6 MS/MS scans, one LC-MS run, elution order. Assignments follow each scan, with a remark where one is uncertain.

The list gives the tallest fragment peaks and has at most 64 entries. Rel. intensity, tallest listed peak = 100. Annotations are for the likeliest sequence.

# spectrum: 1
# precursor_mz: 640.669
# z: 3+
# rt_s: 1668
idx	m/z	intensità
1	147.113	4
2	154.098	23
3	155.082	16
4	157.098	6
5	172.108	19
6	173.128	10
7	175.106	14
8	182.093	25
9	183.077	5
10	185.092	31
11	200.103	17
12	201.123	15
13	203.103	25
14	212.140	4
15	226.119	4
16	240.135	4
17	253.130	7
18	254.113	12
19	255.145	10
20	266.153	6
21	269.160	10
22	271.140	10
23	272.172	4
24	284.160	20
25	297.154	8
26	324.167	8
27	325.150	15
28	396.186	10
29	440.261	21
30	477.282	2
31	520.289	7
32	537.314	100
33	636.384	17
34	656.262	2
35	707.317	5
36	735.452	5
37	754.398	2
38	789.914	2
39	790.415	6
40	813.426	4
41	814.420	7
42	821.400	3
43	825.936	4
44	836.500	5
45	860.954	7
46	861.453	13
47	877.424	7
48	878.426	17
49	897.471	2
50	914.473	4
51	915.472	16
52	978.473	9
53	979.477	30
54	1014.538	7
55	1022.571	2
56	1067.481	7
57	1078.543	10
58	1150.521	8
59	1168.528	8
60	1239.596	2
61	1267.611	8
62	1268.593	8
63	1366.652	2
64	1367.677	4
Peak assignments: 272.172 is y2 +PR | 172.108 is y3 2+ +A | 440.261 is y4 +P | 537.314 is y5 +P | 269.160 is y5 2+ | 636.384 is y6 +V | 735.452 is y7 +V | 836.500 is y8 +T | 1022.571 is y10 +GE | 754.398 is y14 2+ | 789.914 is y15 2+ +A | 860.954 is y17 2+ +AA | 200.103 is b2 +QA | 271.140 is b3 +A | 255.145 is y2-NH3 | 520.289 is y5-NH3 | 182.093 is b2-H2O | 183.077 is b2-NH3 | 253.130 is b3-H2O | 254.113 is b3-NH3 | 324.167 is b4-H2O | 325.150 is b4-NH3 | 396.186 is b5-NH3 | 1067.481 is b11-NH3 | 1168.528 is b12-NH3 | 1366.652 is b14-NH3 | 173.128 is int TV-CO | 201.123 is int TV | 266.153 is int PPA | 861.453 is y17 2+ M+1
Plausible peptides:
1) QAAAAVDRDGETVVPPAPR 99%
Theoretical neutral mass: 1918.9861 Da; Intensity explained: 54%; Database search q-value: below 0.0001

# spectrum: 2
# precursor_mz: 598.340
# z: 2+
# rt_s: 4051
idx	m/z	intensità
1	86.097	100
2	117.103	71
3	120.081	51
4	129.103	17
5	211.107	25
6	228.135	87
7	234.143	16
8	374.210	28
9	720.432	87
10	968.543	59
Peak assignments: 234.143 is y2 +SK | 720.432 is y6 | 968.543 is y8 +TF | 228.135 is b2 +VQ | 129.103 is y1-H2O | 211.107 is b2-NH3 | 374.210 is int PLY | 86.097 is L/I immonium | 120.081 is F immonium
Plausible peptides:
1) VQTFPLYLSK 90%
Theoretical neutral mass: 1194.6649 Da; Intensity explained: 87%; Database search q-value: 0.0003

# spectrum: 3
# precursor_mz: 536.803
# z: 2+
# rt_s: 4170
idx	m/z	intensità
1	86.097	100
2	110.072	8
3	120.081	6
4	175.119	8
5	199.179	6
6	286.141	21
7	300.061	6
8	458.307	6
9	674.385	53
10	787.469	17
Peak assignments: 175.119 is y1 +R | 458.307 is y4 +AVL | 674.385 is y6 +SE | 787.469 is y7 +L | 286.141 is b3 +GDL | 86.097 is L/I immonium
Plausible peptides:
1) GDLLSEAVLR 90%
Theoretical neutral mass: 1071.5924 Da; Intensity explained: 89%; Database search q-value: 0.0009

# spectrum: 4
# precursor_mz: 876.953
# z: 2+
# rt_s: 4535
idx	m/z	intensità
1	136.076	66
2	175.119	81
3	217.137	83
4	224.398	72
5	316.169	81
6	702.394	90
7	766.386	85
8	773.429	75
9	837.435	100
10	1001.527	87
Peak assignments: 175.119 is y1 +R | 766.386 is y6 | 837.435 is y7 +A | 316.169 is b3 +LMA | 702.394 is y6-CH4SO | 773.429 is y7-CH4SO | 217.137 is a2 | 136.076 is Y immonium
Plausible peptides:
1) LMATGTIEVAPLAYM[+15.9949]R 90%
Theoretical neutral mass: 1751.8950 Da; Intensity explained: 81%; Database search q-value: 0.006

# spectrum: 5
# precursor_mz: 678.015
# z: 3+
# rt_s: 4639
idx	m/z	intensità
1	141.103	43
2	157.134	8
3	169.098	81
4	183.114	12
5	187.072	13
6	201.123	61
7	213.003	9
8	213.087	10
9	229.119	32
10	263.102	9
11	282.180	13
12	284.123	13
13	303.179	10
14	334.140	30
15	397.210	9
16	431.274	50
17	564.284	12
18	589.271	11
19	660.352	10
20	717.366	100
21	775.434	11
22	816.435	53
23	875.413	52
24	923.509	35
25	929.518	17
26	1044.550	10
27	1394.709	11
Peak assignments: 431.274 is y3 +QRK | 717.366 is y7 | 816.435 is y8 +V | 929.518 is y9 +I | 1044.550 is y10 +D | 229.119 is b2 +LD | 397.210 is b4 +PA | 201.123 is a2 | 141.103 is int PA-CO | 169.098 is int PA | 213.087 is int DP | 263.102 is int FD | 282.180 is int PAL | 284.123 is int DPA
Plausible peptides:
1) LDPALETTFDIVGGGDQRK 90%
Theoretical neutral mass: 2031.0273 Da; Intensity explained: 69%; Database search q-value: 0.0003

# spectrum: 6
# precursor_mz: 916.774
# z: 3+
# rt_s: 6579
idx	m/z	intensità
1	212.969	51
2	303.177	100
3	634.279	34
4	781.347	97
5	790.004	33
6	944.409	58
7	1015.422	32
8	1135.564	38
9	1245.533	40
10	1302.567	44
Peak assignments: 303.177 is y2 +QR | 634.279 is y5 +TDD | 781.347 is y6 +F | 944.409 is y7 +Y | 1245.533 is y10 +ETA | 1302.567 is y11 +G
Plausible peptides:
1) LVDEGVSGLFALGSTGETAYFTDDQR 60%

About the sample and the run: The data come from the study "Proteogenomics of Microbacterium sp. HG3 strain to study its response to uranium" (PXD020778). The material is from Microbacterium sp. The study examines the proteome of Microbacterium sp. HG3 exposed to 10 µM uranyl nitrate compared with unexposed control cultures. Samples were taken 30 min, 4 h and 24 h after exposure, and spectra were searched against a protein database derived from the strain's complete genome. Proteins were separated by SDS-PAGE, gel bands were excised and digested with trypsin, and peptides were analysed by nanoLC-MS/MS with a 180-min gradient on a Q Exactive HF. Conditions of this sample: strain: HG3. Protein digestion was performed with trypsin. Instrument used: Q Exactive HF.